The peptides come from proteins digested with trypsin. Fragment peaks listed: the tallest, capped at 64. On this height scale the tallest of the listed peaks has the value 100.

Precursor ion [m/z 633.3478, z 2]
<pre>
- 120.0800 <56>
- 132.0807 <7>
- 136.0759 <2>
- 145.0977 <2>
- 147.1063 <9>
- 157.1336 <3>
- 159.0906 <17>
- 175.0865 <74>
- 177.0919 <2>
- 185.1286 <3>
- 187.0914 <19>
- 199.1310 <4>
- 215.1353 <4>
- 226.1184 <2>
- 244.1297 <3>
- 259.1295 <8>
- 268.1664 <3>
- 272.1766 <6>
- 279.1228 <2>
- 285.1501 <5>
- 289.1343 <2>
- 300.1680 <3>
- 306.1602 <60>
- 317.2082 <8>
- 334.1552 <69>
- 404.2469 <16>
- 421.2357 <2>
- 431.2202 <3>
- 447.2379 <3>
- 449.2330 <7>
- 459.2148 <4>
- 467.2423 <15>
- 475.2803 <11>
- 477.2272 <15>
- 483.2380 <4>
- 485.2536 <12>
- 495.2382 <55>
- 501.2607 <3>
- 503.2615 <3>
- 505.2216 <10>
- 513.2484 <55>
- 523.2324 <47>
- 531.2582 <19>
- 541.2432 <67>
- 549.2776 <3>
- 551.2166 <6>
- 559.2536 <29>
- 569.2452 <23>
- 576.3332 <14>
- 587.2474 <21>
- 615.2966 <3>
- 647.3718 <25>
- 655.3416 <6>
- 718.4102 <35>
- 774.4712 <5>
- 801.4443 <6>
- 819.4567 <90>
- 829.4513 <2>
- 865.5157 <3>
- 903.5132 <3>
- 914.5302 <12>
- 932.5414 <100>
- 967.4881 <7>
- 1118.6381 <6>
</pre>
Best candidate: FWLTAATASGIK
Estimated probability: 99%
Molecular formula: C60H92N14O16 | Matched intensity: 47% | Cleavages seen: 7 of 11 | Precursor neutral mass: 1264.681 Da | Residues whose order the peaks leave open: F1-W2, S9-K12
Explained peaks: imm F at 120.0800, imm W at 159.0906, TAA-18 internal at 226.1184, TAA internal at 244.1297, WL-28 internal at 272.1766, WL internal at 300.1680, a2 at 306.1602, b2 at 334.1552, y4 at 404.2469, b3 at 447.2379, y5 at 475.2803, y6 at 576.3332, y7 at 647.3718, y8 at 718.4102, y9-18 at 801.4443, y9 at 819.4567, y10-18 at 914.5302, y10 at 932.5414